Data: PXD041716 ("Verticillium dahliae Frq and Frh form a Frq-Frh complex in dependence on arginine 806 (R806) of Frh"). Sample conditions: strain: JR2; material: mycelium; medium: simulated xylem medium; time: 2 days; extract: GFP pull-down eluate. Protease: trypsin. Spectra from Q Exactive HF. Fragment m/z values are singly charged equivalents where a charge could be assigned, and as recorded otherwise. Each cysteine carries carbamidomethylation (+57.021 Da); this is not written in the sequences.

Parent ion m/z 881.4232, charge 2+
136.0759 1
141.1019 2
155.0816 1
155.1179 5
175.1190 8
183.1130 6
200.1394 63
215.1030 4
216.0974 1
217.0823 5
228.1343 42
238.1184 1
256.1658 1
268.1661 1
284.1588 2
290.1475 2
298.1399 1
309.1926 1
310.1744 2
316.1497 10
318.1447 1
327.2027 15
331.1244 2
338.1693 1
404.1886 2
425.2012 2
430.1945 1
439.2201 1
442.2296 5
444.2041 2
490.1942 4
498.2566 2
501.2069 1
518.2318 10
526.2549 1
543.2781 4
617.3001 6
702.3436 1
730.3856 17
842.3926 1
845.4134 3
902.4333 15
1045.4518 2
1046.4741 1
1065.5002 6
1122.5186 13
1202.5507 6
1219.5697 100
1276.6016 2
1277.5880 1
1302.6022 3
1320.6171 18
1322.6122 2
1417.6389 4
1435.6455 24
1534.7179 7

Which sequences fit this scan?
* NIVDTPGYGDLVNNDR - high, 99%

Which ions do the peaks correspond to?
y1 +R at 175.1190 | y2 +D at 290.1475 | y3 +N at 404.1886 | y4 +N at 518.2318 | y5 +V at 617.3001 | y6 +L at 730.3856 | y7 +D at 845.4134 | y8 +G at 902.4333 | y9 +Y at 1065.5002 | y10 +G at 1122.5186 | y11 +P at 1219.5697 | y12 +T at 1320.6171 | y13 +D at 1435.6455 | y14 +V at 1534.7179 | b2 +NI at 228.1343 | b3 +V at 327.2027 | b4 +D at 442.2296 | b5 +T at 543.2781 | y4-17 at 501.2069 | y11-17 at 1202.5507 | y12-18 at 1302.6022 | y13-18 at 1417.6389 | b3-18 at 309.1926 | b3-17 at 310.1744 | b4-17 at 425.2012 | b5-17 at 526.2549 | a2 at 200.1394 | int PG at 155.0816 | int VD at 215.1030 | int DT at 217.0823 | int VDT-18 at 298.1399 | int VDT at 316.1497 | int PGY at 318.1447 | int PGYGD at 490.1942 | immonium Y at 136.0759

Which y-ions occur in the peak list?
y1, y2, y3, y4, y5, y6, y7, y8, y9, y10, y11, y12, y13 and y14.

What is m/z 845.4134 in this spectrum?
At m/z 845.4134: y7, corresponding to the last 7 residues (DLVNNDR), charge 1+.

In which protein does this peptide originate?
Septin-type G domain-containing protein (VDGE_07169, A0A444SAZ5), residues 96 to 111 (shared; other genes: 1).